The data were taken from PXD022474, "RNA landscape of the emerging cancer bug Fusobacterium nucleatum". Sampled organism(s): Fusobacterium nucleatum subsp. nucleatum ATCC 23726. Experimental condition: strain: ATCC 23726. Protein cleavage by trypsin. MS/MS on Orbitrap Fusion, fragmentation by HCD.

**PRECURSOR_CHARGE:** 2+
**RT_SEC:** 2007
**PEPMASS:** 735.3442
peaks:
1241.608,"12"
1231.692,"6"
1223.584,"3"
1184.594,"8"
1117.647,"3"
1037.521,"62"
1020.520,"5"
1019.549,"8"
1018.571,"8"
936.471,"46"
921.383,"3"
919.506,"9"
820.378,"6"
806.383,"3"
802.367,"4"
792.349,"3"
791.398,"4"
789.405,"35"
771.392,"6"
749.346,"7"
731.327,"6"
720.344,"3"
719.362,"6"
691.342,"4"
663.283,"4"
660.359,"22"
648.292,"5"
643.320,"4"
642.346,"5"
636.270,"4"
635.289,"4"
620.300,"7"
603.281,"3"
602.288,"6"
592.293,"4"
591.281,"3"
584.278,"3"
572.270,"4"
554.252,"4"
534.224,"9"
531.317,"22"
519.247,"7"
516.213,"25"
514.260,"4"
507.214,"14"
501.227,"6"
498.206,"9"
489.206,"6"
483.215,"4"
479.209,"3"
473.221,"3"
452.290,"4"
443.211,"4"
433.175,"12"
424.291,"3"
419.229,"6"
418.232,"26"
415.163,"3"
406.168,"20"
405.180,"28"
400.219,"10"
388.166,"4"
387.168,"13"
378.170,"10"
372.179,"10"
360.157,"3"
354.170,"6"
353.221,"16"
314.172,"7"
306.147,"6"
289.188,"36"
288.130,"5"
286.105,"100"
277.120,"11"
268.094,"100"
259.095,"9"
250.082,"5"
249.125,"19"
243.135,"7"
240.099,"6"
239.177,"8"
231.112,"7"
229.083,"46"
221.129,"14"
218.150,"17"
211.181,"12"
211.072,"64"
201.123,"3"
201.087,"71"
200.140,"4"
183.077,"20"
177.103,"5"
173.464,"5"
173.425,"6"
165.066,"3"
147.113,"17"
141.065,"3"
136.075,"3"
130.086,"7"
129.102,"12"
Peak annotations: y1-H2O = 129.102, y1-NH3 = 130.086, y1 = 147.113, y2-H2O = 200.140, a2 = 201.087, y2-NH3 = 201.123, b2-H2O = 211.072, y2 = 218.150, int. FT-CO = 221.129, b2 = 229.083, int. FT-H2O = 231.112, int. EL = 243.135, int. FT = 249.125, int. EE = 259.095, b3-H2O = 268.094, int. FE = 277.120, b3 = 286.105, y3 = 289.188, int. GFT = 306.147, int. LEA = 314.172, int. EEL-H2O = 354.170, int. TFE-H2O = 360.157, int. EEL = 372.179, int. TFE = 378.170, y4-H2O = 400.219, a4 = 405.180, b4-H2O = 415.163, y4 = 418.232, b4 = 433.175, int. TFEE = 507.214, b5-H2O = 516.213, int. FEEL = 519.247, y5 = 531.317, b5 = 534.224, y10-NH3++ = 584.278, y6-H2O = 642.346, y6 = 660.359, b6-H2O = 663.283, y7-H2O = 771.392, y7 = 789.405, y8 = 936.471, y9 = 1037.521, y10 = 1184.594, y11-H2O = 1223.584, y11 = 1241.608
Suggested sequence: [+26.0157]-DSGFTFEELEAAK
Confidence in the match: 90%
Precursor error: +1.1 ppm
Bonds covered: 11 of 12
Observed mass: 1468.674 Da
Order not shown by the fragments: D1-S2